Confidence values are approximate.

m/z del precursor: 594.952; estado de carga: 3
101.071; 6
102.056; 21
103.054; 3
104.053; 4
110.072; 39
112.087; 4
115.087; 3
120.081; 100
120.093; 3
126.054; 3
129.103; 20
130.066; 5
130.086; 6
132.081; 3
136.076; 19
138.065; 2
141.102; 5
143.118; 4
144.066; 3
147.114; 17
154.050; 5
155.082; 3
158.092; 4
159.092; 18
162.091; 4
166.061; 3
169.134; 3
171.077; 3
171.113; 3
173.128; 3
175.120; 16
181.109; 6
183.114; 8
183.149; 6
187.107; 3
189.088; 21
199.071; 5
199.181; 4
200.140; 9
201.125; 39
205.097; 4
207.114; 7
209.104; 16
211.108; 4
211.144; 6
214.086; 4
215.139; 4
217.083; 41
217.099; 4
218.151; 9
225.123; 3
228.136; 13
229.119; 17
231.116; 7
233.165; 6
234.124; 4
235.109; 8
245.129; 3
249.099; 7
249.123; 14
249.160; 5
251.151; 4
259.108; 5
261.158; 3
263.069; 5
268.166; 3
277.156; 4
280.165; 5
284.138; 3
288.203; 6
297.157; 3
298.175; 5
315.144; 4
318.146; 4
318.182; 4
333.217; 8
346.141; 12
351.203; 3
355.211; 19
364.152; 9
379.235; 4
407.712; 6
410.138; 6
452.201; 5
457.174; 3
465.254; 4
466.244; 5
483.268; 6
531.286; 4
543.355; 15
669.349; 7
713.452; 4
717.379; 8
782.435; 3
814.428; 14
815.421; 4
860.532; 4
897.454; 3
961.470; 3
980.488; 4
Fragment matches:
y1: 147.114
y2: 218.151
y3: 355.211
y4: 483.268
y5: 669.349
y6: 782.435
y7: 897.454
b2: 229.119
y1-18: 129.103
y1-17: 130.086
y2-18: 200.140
y4-17: 466.244
b2-18: 211.108
a2: 201.125
int. EFS-18: 346.141
int. EFS: 364.152
int. FM(+15.99)D: 410.138
imm(Q): 101.071
imm(E): 102.056
imm(M): 104.053
imm(H): 110.072
imm(F): 120.081
imm(W): 159.092
Sequence: VEFSEFM(+15.99)DLWQHAK (prob. 99%)
Modifications: oxidation on M7 | Elemental formula: C82H115N19O24S | Calculated mass: 1781.8083 Da | Share of listed intensity explained: 45% | Backbone bonds with an ion: 8 of 13 | Order not fixed by the main ion series: V1-E2, F3-M7

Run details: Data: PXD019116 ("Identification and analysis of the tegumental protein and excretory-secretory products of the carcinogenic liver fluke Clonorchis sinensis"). The study's record names Rattus norvegicus and Clonorchis sinensis. Proteome characterisation of adult Clonorchis sinensis liver flukes, a carcinogenic parasite, to find excretory-secretory products, tegument proteins and outer surface proteins. Three fractions were each analysed once: 6-h culture supernatant, sequentially extracted tegument, and surface-biotinylated proteins purified by streptavidin. The sample: time: adult stage. Protein cleavage by trypsin. Data were collected on LTQ Orbitrap Elite.